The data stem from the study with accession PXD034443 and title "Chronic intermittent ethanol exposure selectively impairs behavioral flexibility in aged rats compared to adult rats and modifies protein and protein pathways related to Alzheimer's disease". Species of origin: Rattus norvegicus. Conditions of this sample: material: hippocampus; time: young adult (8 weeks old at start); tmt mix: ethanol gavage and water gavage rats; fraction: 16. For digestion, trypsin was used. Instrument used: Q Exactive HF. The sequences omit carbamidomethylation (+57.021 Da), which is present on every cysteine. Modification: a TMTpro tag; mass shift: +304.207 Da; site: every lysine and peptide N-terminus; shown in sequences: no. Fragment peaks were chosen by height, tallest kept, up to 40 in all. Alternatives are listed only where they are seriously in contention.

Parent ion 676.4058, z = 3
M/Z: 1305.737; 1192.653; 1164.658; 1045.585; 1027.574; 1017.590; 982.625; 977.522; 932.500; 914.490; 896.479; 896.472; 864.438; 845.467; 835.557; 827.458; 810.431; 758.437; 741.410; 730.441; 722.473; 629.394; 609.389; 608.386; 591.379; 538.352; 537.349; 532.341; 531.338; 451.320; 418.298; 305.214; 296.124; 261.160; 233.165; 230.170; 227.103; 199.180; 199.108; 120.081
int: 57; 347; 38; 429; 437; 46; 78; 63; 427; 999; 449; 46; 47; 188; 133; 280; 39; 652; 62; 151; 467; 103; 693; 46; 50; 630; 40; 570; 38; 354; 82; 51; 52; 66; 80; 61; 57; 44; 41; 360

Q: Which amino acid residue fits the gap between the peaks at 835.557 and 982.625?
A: The gap amounts to 147.068; the matching residue is phenylalanine (F) at residue mass 147.068.

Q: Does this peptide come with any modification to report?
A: None to report.

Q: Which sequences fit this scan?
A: LNPESSLFIIASK
Probability correct: 0.99

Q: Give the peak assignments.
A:
b6-H2O 914.490
y3 609.389
b4 758.437
y2 538.352
b2 532.341
y4 722.473
b7-H2O 1027.574
b7 1045.585
b6 932.500
immonium F 120.081
y1 451.320
b8 1192.653
b5-H2O 827.458
b5 845.467
a4 730.441
y5 835.557
b3 629.394
b1 418.298
internal-LF-CO 233.165
y6 982.625
internal-LF 261.160
b4-NH3 741.410
b9 1305.737
internal-PE 227.103
cleaved tag 305.214
y3-H2O 591.379
a7 1017.590
internal-PE-CO 199.108
a8 1164.658

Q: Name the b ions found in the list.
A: b1, b2, b3, b4, b5, b6, b7, b8 and b9.